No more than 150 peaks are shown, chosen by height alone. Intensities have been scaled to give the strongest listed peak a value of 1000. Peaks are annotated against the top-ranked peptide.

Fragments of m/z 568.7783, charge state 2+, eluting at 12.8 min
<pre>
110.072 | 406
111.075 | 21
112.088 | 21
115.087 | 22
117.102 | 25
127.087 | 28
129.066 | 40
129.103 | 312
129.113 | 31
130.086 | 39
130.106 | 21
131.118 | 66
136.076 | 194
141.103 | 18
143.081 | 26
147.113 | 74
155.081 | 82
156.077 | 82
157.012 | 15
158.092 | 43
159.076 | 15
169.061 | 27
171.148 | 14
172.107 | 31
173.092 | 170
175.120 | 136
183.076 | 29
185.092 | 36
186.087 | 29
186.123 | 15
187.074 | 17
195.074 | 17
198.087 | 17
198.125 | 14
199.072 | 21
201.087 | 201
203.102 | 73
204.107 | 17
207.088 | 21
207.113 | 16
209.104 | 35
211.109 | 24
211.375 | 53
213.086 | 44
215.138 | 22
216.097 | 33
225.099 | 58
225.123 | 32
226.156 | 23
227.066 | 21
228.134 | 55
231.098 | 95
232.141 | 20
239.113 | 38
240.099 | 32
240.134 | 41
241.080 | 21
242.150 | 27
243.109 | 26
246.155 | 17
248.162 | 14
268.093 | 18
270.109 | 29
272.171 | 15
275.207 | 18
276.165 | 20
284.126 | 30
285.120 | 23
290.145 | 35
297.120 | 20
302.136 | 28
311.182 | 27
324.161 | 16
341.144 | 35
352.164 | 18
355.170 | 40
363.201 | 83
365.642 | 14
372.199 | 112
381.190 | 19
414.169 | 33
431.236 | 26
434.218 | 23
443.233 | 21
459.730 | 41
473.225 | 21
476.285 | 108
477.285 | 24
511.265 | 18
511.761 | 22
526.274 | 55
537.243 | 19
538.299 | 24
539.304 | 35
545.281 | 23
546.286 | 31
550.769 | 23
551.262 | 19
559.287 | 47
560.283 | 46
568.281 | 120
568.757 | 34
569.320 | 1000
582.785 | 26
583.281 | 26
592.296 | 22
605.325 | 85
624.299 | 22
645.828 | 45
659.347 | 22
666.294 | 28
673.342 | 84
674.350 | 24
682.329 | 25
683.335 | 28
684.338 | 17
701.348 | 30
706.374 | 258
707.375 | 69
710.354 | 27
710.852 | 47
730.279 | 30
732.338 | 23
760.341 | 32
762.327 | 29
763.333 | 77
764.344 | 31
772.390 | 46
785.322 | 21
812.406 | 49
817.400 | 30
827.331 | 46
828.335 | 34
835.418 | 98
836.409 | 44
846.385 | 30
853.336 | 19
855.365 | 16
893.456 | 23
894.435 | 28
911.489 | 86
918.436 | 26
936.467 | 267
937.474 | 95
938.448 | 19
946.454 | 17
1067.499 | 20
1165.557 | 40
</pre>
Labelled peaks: 175.12 y1, 276.17 y2, 363.20 y3, 476.29 y4, 605.33 y5, 706.37 y6, 835.42 y7, 936.47 y8, 201.09 b2, 302.14 b3, 158.09 y1-NH3, 817.40 y7-H2O, 459.73 y8-H2O++, 183.08 b2-H2O, 284.13 b3-H2O, 173.09 a2, 473.23 int ETEI, 112.09 immonium R-NH3, 129.11 immonium R, 477.29 y4 M+1, 707.38 y6 M+1, 937.47 y8 M+1
Suggested sequence: AETETEISTR
Estimated confidence: near certain, 99%
Close rivals: none found
Precursor error: +5.6 ppm
Share of listed intensity explained: 24%
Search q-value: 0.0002
Protein's organism: Homo sapiens
Residues whose order the peaks leave open: A1-E2

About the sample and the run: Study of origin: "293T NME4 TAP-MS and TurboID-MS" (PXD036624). Species of origin: Homo sapiens. Sample details: strain: HEK293T; material: cells; treatment: bait: NME4. Peptides were generated by digestion with trypsin. Precursors were fragmented using HCD; instrument: Q Exactive HF.